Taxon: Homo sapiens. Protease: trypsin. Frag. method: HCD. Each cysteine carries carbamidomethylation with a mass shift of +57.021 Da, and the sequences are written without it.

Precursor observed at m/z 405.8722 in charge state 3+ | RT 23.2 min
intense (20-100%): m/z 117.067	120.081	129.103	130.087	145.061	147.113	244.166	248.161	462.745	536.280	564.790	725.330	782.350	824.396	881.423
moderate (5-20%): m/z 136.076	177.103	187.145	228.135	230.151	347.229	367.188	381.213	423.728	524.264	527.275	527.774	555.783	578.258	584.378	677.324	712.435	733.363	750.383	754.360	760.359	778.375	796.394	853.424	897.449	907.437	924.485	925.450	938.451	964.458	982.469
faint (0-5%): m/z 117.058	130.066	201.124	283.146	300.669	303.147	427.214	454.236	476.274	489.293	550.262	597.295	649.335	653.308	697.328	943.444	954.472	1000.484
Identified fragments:
147.11	y1+ +K
248.16	y2+ +T
347.23	y3+ +V
476.27	y4+ +E
381.21	y6++ +RQ[Deamidated]
924.49	y7+ +Y
462.75	y7++
536.28	y8++ +F
564.79	y9++ +G
145.06	b2+ +SG
129.10	y1-H2O+
130.09	y1-NH3+
230.15	y2-H2O+
454.24	y7-NH3++
527.28	y8-H2O++
555.78	y9-H2O++
117.07	a2+
201.12	internal VT
524.26	internal GFYR
578.26	internal YRQ[Deamidated]E
120.08	immonium F
136.08	immonium Y
527.77	y8-H2O++ 13C
ID: SGFYRQ[Deamidated]EVTK, 0.99
Chemical formula: C54H82N14O18
Precursor error: +1.3 ppm
Explained intensity: 63%
Order taken from the database: R5-Q6